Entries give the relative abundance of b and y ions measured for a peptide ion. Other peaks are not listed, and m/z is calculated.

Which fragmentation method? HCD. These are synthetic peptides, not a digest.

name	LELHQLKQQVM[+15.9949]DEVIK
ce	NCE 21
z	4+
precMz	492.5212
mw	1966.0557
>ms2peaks
• 147.1128 6 <y1>
• 243.1339 16 <b2>
• 247.1421 2 <b4(2+)>
• 359.2653 2 <y3>
• 373.5487 1 <b9(3+)>
• 375.6888 4 <y6(2+)>
• 406.5715 10 <b10(3+)>
• 425.2230 4 <y7(2+)>
• 455.5833 9 <b11(3+)>
• 492.2693 84 <y12(3+)>
• 493.2769 100 <b4>
• 536.9399 5 <b13(3+)>
• 537.9556 8 <y13(3+)>
• 559.8195 11 <b9(2+)>
• 575.6503 88 <y14(3+)>
• 603.3348 16 <y5>
• 617.3290 5 <y10(2+)>
• 618.6645 62 <y15(3+)>
• 673.8710 6 <y11(2+)>
• 737.9003 5 <y12(2+)>
• 750.3702 18 <y6>
• 804.9061 5 <b13(2+)>
• 854.4404 5 <b14(2+)>

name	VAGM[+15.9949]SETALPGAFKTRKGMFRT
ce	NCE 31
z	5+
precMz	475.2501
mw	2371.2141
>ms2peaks
• 120.0655 2 <y1>
• 171.1128 6 <b2>
• 228.1343 6 <b3>
• 276.1666 1 <y2>
• 370.1996 1 <y6(2+)>
• 375.1697 3 <b4>
• 424.5729 1 <y10(3+)>
• 448.2502 2 <y7(2+)>
• 448.2519 2 <y11(3+)>
• 462.2017 2 <b5>
• 467.2591 5 <y12(3+)>
• 498.7740 3 <y8(2+)>
• 499.6100 100 <y13(3+)>
• 537.3047 11 <y14(3+)>
• 560.9837 2 <y15(3+)>
• 562.8215 6 <y9(2+)>
• 591.2443 2 <b6>
• 594.6663 2 <y16(3+)>
• 611.2970 1 <y5>
• 636.3557 6 <y10(2+)>
• 666.6912 1 <y18(3+)>
• 671.8743 6 <y11(2+)>
• 700.3850 24 <y12(2+)>
• 739.3920 2 <y6>
• 748.9114 82 <y13(2+)>
• 763.3291 1 <b8>
• 805.4534 5 <y14(2+)>
• 840.9720 2 <y15(2+)>

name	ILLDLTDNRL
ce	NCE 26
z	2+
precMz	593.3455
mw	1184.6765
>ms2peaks
• 132.1019 22 <y1>
• 227.1754 53 <b2>
• 618.3206 32 <y5>
• 731.4046 22 <y6>
• 846.4316 62 <y7>
• 959.5156 100 <y8>

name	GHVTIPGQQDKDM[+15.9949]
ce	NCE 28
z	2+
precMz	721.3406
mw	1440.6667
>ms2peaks
• 166.0532 10 <y1>
• 195.0876 41 <b2>
• 281.0802 2 <y2>
• 294.1561 33 <b3>
• 395.2037 22 <b4>
• 409.1751 4 <y3>
• 508.2878 24 <b5>
• 524.2021 3 <y4>
• 605.3406 1 <b6>
• 638.8177 7 <b12(2+)>
• 652.2607 2 <y5>
• 692.8299 2 <y12(2+)>
• 837.3407 3 <y7>
• 934.3935 100 <y8>
• 1033.5061 1 <b10>
• 1047.4775 8 <y9>
• 1148.5253 19 <y10>
• 1247.5936 9 <y11>

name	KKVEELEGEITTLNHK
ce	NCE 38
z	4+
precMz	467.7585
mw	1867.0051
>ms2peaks
• 129.1022 100 <b2(2+)>
• 147.1128 28 <y1>
• 257.1972 4 <b2>
• 276.1642 1 <y7(3+)>
• 284.1717 15 <y2>
• 306.6768 1 <y5(2+)>
• 356.2656 2 <b3>
• 357.2007 3 <y6(2+)>
• 364.2211 1 <b6(2+)>
• 398.2146 13 <y3>
• 413.7427 1 <y7(2+)>
• 428.7424 2 <b7(2+)>
• 457.2531 3 <b8(2+)>
• 485.3082 2 <b4>
• 511.2987 10 <y4>
• 521.7744 3 <b9(2+)>
• 578.3164 1 <b10(2+)>
• 612.3464 14 <y5>
• 614.3508 5 <b5>
• 692.3594 1 <y12(2+)>
• 713.3940 14 <y6>
• 826.4781 3 <y7>
• 856.4775 1 <b7>
• 913.4989 3 <b8>
• 1042.5415 5 <b9>

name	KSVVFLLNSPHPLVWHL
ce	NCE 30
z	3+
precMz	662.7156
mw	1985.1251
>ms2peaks
• 132.1019 36 <y1>
• 216.1343 21 <b2>
• 269.1608 85 <y2>
• 315.2027 28 <b3>
• 382.7263 14 <y6(2+)>
• 414.2711 27 <b4>
• 451.2558 11 <y7(2+)>
• 455.2401 34 <y3>
• 494.7949 10 <b9(2+)>
• 499.7822 21 <y8(2+)>
• 543.2982 12 <y9(2+)>
• 554.3085 13 <y4>
• 561.3395 17 <b5>
• 600.3196 26 <y10(2+)>
• 611.8508 36 <b11(2+)>
• 656.8617 45 <y11(2+)>
• 674.4236 23 <b6>
• 713.4037 42 <y12(2+)>
• 716.9192 10 <b13(2+)>
• 764.4454 100 <y6>
• 766.4534 54 <b14(2+)>
• 786.9379 80 <y13(2+)>
• 836.4721 39 <y14(2+)>
• 859.4930 21 <b15(2+)>
• 886.0063 16 <y15(2+)>
• 901.5505 15 <b8>
• 929.5223 43 <y16(2+)>
• 988.5826 13 <b9>
• 998.5571 42 <y8>
• 1085.5891 19 <y9>
• 1312.7161 13 <y11>

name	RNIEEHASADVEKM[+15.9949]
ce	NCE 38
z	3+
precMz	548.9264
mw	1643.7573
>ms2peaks
• 166.0532 60 <y1>
• 212.0990 4 <y3(2+)>
• 294.1482 22 <y2>
• 384.2354 7 <b3>
• 390.1934 78 <b6(2+)>
• 423.1908 6 <y3>
• 425.7119 24 <b7(2+)>
• 469.2279 21 <b8(2+)>
• 504.7465 5 <b9(2+)>
• 513.2780 21 <b4>
• 522.2592 5 <y4>
• 562.2599 100 <b10(2+)>
• 611.7942 13 <b11(2+)>
• 642.3206 94 <b5>
• 676.3155 9 <b12(2+)>
• 708.3232 5 <y6>
• 779.3795 13 <b6>
• 795.3553 7 <y7>
• 850.4166 6 <b7>
• 866.3924 5 <y8>
• 1123.5127 7 <b10>

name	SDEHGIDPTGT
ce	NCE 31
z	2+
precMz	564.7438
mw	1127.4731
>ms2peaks
• 120.0655 25 <y1>
• 177.0870 20 <y2>
• 203.0663 3 <b2>
• 278.1347 2 <y3>
• 332.1089 1 <b3>
• 375.1874 11 <y4>
• 377.6537 6 <b7(2+)>
• 426.1801 3 <b8(2+)>
• 469.1678 18 <b4>
• 476.7040 4 <b9(2+)>
• 490.2144 2 <y5>
• 505.2147 3 <b10(2+)>
• 526.1892 28 <b5>
• 639.2733 26 <b6>
• 754.3002 100 <b7>
• 851.3530 6 <b8>
• 952.4007 9 <b9>
• 1009.4221 5 <b10>

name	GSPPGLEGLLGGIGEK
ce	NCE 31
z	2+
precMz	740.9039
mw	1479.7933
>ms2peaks
• 147.1128 2 <y1>
• 242.1135 1 <b3>
• 276.1554 1 <y2>
• 333.1768 2 <y3>
• 339.1663 1 <b4>
• 446.2609 1 <y4>
• 503.2824 1 <y5>
• 509.2718 1 <b6>
• 560.3038 2 <y6>
• 620.3508 6 <y13(2+)>
• 638.3144 1 <b7>
• 668.8772 100 <y14(2+)>
• 673.3879 2 <y7>
• 712.3932 1 <y15(2+)>
• 808.4199 1 <b9>
• 843.4935 3 <y9>
• 972.5360 3 <y10>
• 1085.6201 1 <y11>
• 1142.6416 2 <y12>
• 1239.6943 7 <y13>

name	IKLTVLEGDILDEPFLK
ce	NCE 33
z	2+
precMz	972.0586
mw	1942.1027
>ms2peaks
• 147.1128 15 <y1>
• 242.1863 40 <b2>
• 260.1969 19 <y2>
• 355.2704 25 <b3>
• 407.2653 5 <y3>
• 456.3181 6 <b4>
• 504.3181 100 <y4>
• 555.3865 29 <b5>
• 633.3607 44 <y5>
• 668.4705 10 <b6>
• 748.3876 19 <y6>
• 797.5131 4 <b7>
• 861.4716 17 <y7>
• 915.5166 13 <y16(2+)>
• 969.5615 5 <b9>
• 974.5557 20 <y8>
• 1082.6456 10 <b10>
• 1146.6041 58 <y10>
• 1195.7296 5 <b11>
• 1275.6467 40 <y11>
• 1388.7307 56 <y12>
• 1439.7992 6 <b13>
• 1487.7992 23 <y13>
• 1588.8469 20 <y14>
• 1701.9309 4 <y15>

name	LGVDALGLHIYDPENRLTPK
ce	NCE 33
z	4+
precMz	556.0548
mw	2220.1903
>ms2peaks
• 147.1128 7 <y1>
• 171.1128 22 <b2>
• 244.1656 23 <y2>
• 270.1812 4 <b3>
• 364.7243 6 <y6(2+)>
• 429.2456 3 <y7(2+)>
• 456.2453 5 <b5>
• 477.7720 100 <y8(2+)>
• 494.9282 4 <y12(3+)>
• 535.2855 2 <y9(2+)>
• 551.6300 4 <y14(3+)>
• 589.3247 11 <y15(3+)>
• 613.0037 9 <y16(3+)>
• 616.8171 5 <y10(2+)>
• 651.3461 29 <y17(3+)>
• 673.3591 8 <y11(2+)>
• 684.3688 8 <y18(3+)>
• 692.3688 3 <b19(3+)>
• 703.3760 14 <y19(3+)>
• 728.4413 3 <y6>
• 741.8886 19 <y12(2+)>
• 798.4307 5 <y13(2+)>
• 826.9414 30 <y14(2+)>
• 883.4834 18 <y15(2+)>
• 919.0020 9 <y16(2+)>
• 954.5367 14 <y8>
• 976.5154 21 <y17(2+)>
• 1069.5636 2 <y9>
• 1232.6270 6 <y10>